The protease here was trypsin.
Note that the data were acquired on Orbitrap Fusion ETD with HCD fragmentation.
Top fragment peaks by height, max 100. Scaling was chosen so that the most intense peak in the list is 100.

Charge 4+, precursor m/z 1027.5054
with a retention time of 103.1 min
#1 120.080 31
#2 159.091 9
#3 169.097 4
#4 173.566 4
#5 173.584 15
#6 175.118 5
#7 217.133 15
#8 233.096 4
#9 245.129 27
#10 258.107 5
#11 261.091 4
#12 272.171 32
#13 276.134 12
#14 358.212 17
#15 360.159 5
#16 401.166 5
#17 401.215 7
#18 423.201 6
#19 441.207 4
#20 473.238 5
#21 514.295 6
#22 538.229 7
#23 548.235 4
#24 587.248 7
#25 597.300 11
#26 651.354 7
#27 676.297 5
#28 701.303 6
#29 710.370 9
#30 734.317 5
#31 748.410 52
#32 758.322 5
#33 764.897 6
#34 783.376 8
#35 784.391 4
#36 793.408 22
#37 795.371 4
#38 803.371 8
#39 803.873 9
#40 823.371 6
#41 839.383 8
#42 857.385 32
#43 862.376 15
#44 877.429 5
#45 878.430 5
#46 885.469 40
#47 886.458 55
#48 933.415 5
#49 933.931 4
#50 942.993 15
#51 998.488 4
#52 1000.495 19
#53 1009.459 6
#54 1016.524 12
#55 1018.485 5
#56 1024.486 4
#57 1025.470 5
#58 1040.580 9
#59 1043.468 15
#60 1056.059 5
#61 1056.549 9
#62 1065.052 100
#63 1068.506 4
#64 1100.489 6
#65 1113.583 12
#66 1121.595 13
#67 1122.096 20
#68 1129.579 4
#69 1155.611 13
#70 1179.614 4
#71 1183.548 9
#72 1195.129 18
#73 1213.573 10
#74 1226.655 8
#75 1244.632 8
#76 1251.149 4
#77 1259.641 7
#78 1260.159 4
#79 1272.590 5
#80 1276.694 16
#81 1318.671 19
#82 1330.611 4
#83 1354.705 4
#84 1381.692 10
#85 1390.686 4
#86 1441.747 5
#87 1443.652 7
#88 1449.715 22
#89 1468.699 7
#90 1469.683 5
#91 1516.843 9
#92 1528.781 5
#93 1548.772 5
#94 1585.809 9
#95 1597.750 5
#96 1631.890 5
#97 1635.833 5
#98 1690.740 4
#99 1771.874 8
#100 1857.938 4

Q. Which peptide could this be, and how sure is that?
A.
1. MEPAGSQGVWGLDDFQFLPFIWGSSQLIDHPHLEPR: 99%

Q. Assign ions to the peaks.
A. y1 (175.118); y2 (272.171); y3 (401.215); y4 (514.295); y5 (651.354); y6 (748.410); y7 (885.469); y8 (1000.495); y9 (1113.583); y10 (1226.655); y11 (1354.705); y12 (1441.747); y13 (1528.781); y13++ (764.897); y14 (1585.809); y14++ (793.408); y15 (1771.874); y15++ (886.458); y16++ (942.993); y17++ (1016.524); y18++ (1065.052); y18+++ (710.370); y19++ (1121.595); y20++ (1195.129); b2 (261.091); b7 (701.303); b8 (758.322); b9 (857.385); b10 (1043.468); b11 (1100.489); b12 (1213.573); y14-H2O++ (784.391); y15-H2O++ (877.429); y18-H2O++ (1056.059); y18-NH3++ (1056.549); y23-NH3++ (1381.692); b9-H2O (839.383); a2 (233.096); internal PA (169.097); internal PF-CO (217.133); internal PF (245.129); internal FQ (276.134); internal FLP (358.212); internal GLDD (401.166); internal FQF (423.201); internal PAGSQ (441.207); internal DFQF (538.229); imm F (120.080); imm W (159.091); y19++ isotope (1122.096)
Further peaks fit a co-eluting peptide: AGEYSVMYDGFNTFTILK (2+, m/z 1028.49): b3 (258.107); y9 (1040.580); y10 (1155.611); y11 (1318.671); y12 (1449.715); y13 (1548.772)